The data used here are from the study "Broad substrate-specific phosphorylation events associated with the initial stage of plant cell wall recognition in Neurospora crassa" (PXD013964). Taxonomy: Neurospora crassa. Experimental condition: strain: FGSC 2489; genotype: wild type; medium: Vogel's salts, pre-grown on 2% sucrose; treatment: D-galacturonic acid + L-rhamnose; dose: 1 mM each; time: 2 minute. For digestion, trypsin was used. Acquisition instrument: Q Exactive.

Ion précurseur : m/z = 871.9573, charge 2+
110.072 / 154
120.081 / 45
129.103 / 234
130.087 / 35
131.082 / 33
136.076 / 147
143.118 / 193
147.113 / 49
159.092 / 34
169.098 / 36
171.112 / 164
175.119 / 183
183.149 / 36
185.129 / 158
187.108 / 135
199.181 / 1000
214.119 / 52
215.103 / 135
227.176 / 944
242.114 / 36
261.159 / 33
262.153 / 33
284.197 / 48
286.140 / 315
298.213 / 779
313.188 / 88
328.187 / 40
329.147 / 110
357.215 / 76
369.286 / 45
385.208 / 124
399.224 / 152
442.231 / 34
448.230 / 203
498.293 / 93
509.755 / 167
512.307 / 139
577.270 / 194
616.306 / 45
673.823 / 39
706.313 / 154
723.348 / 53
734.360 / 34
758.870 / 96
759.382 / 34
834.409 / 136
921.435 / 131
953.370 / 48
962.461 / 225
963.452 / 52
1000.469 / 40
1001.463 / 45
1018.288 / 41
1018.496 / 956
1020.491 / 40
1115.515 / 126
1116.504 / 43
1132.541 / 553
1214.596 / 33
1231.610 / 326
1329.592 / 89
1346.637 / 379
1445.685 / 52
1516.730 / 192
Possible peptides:
1) IIAVDVNPSKEEWSR, near certain
PTMs: none; Explained intensity: 85%; Source protein: S-(hydroxymethyl)glutathione dehydrogenase (NCU06652, Q1K6M8); Protein positions: 222-236; Species: Neurospora crassa; Residues whose order the peaks leave open: none
Fragment ions:
internal AV-CO 143.118
imm(W) 159.092
internal AV 171.112
y(1) 175.119
internal IA 185.129
internal VD-CO 187.108
a(2) 199.181
internal VN 214.119
internal VD 215.103
b(2) 227.176
y(2) 262.153
internal IAV 284.197
internal AVD 286.140
b(3) 298.213
internal PSK 313.188
internal DVN 329.147
internal AVDV 385.208
internal IAVD 399.224
internal PSKE 442.231
y(3) 448.230
y(8)(2+) 509.755
b(5) 512.307
y(4) 577.270
y(10)(2+) 616.306
y(11)(2+) 673.823
y(5) 706.313
y(12)(2+) 723.348
y(13)(2+) 758.870
y(6) 834.409
y(7) 921.435
y(8)-H2O 1000.469
y(8)-NH3 1001.463
y(8) 1018.496
y(9)-NH3 1115.515
y(9) 1132.541
y(10)-NH3 1214.596
y(10) 1231.610
y(11)-NH3 1329.592
y(11) 1346.637
y(12) 1445.685
y(13) 1516.730